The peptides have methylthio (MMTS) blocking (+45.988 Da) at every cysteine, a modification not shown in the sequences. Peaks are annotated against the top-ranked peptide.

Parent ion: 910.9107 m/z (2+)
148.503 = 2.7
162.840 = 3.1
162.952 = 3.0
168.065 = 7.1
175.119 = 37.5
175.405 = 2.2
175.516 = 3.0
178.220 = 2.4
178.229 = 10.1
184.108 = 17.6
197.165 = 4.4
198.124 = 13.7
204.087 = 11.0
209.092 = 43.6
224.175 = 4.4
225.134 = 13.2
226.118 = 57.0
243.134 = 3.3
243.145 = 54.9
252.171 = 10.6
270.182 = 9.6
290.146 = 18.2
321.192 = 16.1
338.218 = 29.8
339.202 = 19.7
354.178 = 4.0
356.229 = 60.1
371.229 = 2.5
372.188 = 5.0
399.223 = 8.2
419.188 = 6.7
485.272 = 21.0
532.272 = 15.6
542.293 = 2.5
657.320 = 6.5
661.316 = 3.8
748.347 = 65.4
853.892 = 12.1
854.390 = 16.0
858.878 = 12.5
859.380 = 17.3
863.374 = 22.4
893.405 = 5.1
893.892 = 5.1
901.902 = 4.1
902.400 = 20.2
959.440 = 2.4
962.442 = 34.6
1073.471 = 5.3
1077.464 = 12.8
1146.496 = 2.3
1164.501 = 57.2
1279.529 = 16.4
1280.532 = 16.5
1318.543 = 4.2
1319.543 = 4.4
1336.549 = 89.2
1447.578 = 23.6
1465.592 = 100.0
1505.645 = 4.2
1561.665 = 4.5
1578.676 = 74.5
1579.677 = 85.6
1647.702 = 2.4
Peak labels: 1465.59 y13, 1336.55 y12, 1579.68 y14 iso1, 1578.68 y14, 748.35 y6, 356.23 b3, 1164.50 y10, 226.12 b2-NH3, 243.15 b2, 175.12 y1, 962.44 y8, 338.22 b3-H2O, 1447.58 y13-H2O, 863.37 y7, 485.27 b4, 902.40 p-NH3^2, 339.20 b3-NH3, 290.15 y2, 859.38 b8, 1280.53 y11 iso1, 1279.53 y11, 854.39 y15^2 iso1, 532.27 y4, 225.13 b2-H2O, 1077.46 y9, 853.89 y15^2, 419.19 y3, 657.32 b6, 1073.47 b10, 1319.54 y12-H2O iso1, 1318.54 y12-H2O, 901.90 p-H2O^2, 661.32 y5, 243.13 internal LE, 371.23 internal KLE, 542.29 b5, 1146.50 y10-H2O
Proposed peptide: NKLEGDSDVDSELEDR, probability 99%
Formula: C72H117N21O34; Calculated mass: 1819.8072 Da; Explained intensity: 83%; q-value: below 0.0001; Protein: Unconventional myosin-XVIIIa (Myo18a, Q9JMH9); Location: 1960-1975; Species: Mus musculus; Neutral mass: 1819.807 Da

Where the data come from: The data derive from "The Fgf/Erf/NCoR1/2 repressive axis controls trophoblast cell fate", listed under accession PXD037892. Species: Mus musculus. The sample: strain: TSGFP trophoblast stem cell line; material: trophoblast stem cells; genotype: Tbl1x-3xFlag overexpression; treatment: PD0325901; dose: 3 µM; extract: anti-FLAG co-immunoprecipitation of nuclear extract, on-bead digest; method: Orbitrap Fusion Lumos. The protein sample was treated with trypsin for digestion. Fragment ions were generated by HCD.